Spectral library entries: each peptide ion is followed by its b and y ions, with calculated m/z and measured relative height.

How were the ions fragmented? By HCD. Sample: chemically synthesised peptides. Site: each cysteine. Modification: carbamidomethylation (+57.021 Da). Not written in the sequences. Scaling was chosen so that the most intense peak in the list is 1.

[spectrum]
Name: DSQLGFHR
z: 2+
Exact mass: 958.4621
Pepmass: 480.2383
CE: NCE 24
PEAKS
175.119 <0.130> y1, 203.066 <0.090> b2, 312.178 <0.120> y2, 315.180 <0.030> y5++, 331.125 <0.280> b3, 379.209 <0.120> y6++, 422.725 <0.270> y7++, 444.209 <0.080> b4, 459.246 <0.110> y3, 501.230 <0.040> b5,
516.268 <1.000> y4, 629.352 <0.600> y5, 648.299 <0.020> b6, 757.410 <0.110> y6, 785.358 <0.050> b7

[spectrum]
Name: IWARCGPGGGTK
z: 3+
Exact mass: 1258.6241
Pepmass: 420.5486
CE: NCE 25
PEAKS
147.113 <0.020> y1, 258.642 <0.020> y6++, 300.171 <0.050> b2, 419.225 <0.020> y5, 421.211 <0.020> b7++, 445.219 <0.030> y9++, 480.738 <0.970> y10++, 516.278 <0.060> y6, 573.777 <1.000> y11++

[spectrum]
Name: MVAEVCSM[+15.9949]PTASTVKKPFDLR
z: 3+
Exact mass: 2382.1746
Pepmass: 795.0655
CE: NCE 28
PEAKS
175.119 <0.079> y1, 231.116 <0.587> b2, 288.203 <1.000> y2, 302.153 <0.333> b3, 431.196 <0.365> b4, 530.264 <0.095> b5, 550.298 <0.032> y4, 595.848 <0.032> y10++, 631.367 <0.063> y11++, 647.351 <0.492> y5,
730.417 <0.603> y13++, 775.446 <0.175> y6, 803.935 <0.159> y14++, 847.451 <0.397> y15++, 903.541 <0.127> y7, 927.466 <0.952> y16++, 977.000 <0.476> y17++, 1002.609 <0.063> y8, 1041.522 <0.270> y18++, 1048.497 <0.048> b19++,
1077.040 <0.683> y19++, 1103.657 <0.048> y9, 1126.574 <0.048> y20++, 1190.689 <0.143> y10, 1261.726 <0.063> y11, 1459.827 <0.238> y13